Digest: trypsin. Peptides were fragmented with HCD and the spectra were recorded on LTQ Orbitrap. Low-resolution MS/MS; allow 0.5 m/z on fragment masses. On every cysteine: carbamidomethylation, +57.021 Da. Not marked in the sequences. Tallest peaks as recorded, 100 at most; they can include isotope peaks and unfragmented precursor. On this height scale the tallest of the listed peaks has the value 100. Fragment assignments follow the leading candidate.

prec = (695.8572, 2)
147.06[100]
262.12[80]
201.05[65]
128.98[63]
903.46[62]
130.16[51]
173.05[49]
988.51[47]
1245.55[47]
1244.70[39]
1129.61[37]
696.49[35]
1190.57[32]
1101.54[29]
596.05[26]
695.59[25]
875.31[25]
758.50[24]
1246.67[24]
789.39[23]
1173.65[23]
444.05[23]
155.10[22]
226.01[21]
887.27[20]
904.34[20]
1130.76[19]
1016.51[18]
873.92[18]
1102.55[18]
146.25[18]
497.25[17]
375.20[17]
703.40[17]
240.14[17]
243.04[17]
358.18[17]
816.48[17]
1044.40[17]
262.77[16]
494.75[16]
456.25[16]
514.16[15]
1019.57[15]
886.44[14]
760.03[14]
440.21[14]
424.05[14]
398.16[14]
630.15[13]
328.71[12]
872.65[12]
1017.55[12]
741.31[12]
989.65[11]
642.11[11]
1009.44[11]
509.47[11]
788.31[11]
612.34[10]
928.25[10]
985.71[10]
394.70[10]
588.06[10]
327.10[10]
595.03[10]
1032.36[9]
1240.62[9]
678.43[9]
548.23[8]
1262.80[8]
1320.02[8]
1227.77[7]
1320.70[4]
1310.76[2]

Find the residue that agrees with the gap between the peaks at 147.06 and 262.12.
The difference is 115.06, which corresponds to aspartate (D), residue mass 115.03.

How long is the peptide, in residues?
It has 12 residues.

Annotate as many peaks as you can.
ion	m/z
y1	147.06
y2	262.12
y3	375.20
y6	758.50
y8	1019.57
y10	1190.57
y10^2	596.05
b2	201.05
b7	789.39
b8	903.46
b9	1016.51
b10	1129.61
b11	1244.70
y1-H2O	128.98
y3-NH3	358.18
y10-NH3	1173.65
b3-H2O	240.14
b8-NH3	886.44
b11-NH3	1227.77
a2	173.05
b8 M+1	904.34
b9 M+1	1017.55
b10 M+1	1130.76

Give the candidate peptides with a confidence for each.
1. AEGNNFRNILDK [0.99]

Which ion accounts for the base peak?
Peak at m/z 147.06, assigned y1: the last residue (K), charge 1+.